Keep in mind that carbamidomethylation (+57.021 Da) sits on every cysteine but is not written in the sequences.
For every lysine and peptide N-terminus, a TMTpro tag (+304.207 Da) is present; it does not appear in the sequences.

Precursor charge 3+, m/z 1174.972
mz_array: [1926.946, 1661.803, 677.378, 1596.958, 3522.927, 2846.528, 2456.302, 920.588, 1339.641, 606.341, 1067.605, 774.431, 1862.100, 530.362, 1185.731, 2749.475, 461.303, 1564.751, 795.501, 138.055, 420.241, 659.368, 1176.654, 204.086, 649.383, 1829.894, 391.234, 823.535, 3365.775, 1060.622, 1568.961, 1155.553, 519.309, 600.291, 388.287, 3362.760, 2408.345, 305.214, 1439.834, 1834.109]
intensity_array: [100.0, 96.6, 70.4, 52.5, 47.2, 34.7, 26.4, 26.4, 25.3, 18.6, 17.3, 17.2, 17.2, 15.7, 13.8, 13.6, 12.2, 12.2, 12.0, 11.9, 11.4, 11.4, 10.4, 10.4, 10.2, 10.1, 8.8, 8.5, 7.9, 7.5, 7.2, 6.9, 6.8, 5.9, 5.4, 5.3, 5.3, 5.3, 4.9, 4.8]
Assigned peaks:
- y5+, 600.29
- y10+, 1155.55
- y12+, 1339.64
- y14+, 1564.75
- y15+, 1661.80
- y17+, 1829.89
- y18+, 1926.95
- y20+, 2456.30
- y23+, 2749.48
- y24+, 2846.53
- b1+, 420.24
- b2+, 519.31
- b3+, 606.34
- b4+, 677.38
- b5+, 774.43
- b8+, 1067.61
- b10+, 1596.96
- b13+, 1862.10
- b4-H2O+, 659.37
- a4+, 649.38
- a10+, 1568.96
- a13+, 1834.11
- int(PPPV), 391.23
- int(PK), 530.36
- int(PKPPA), 795.50
- int(PPVPK), 823.54
- int(PPPVPK), 920.59
- whole tag, 305.21
Top candidate: DVSAPPPVPKPPAPPQPSPQTQTPCPAR
Match confidence: probable
Modifications: only the fixed ones
Elemental formula: C145[13C]14H254N38[15N]4O45S
Observed mass: 3521.894 Da
Residues the ladder does not order: P6-V8, P9-K10, P12-A13, P15-Q16, P17-S18, P19-T23, P24-R28

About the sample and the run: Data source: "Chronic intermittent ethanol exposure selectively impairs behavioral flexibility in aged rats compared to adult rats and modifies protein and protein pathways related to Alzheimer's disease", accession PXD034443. The sample analysed here came from Rattus norvegicus. Recorded for this sample: material: hippocampus; time: aged (70 weeks old at start); tmt mix: ethanol gavage and water gavage rats; fraction: 17. Cleaved with trypsin. Data were collected on Q Exactive HF.